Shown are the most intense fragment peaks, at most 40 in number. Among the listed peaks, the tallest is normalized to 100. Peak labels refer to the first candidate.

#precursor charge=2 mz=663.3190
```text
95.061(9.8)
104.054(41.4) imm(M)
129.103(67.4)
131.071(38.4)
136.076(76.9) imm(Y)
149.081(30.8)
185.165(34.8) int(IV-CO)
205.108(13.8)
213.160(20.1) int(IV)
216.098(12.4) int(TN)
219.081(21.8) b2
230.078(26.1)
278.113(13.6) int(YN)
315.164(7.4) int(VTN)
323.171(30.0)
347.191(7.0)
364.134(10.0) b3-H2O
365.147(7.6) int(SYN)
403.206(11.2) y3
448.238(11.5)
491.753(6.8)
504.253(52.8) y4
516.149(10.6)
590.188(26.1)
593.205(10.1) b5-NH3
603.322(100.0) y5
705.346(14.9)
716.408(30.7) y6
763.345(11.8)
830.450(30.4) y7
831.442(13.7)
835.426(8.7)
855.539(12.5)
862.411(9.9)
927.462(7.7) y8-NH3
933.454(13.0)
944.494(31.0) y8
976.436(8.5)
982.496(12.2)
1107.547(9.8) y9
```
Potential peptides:
1. MSYNNIVTNNR | 0.99
Precursor mass error: +3.1 ppm
Source protein: Polyadenylate-binding protein-interacting protein 1, putative (PF3D7_1107300, Q8IIS9)
Taxon: Plasmodium falciparum
Observed mass: 1324.623 Da
Residues whose order the peaks leave open: M1-S2, N9-R11

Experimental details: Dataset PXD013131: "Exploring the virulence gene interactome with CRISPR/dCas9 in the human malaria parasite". Sample source (organism): Plasmodium falciparum 3D7. Conditions of this sample: strain: 3D7. The protease here was trypsin. The instrument in this experiment was Q Exactive HF-X; ions were fragmented by HCD.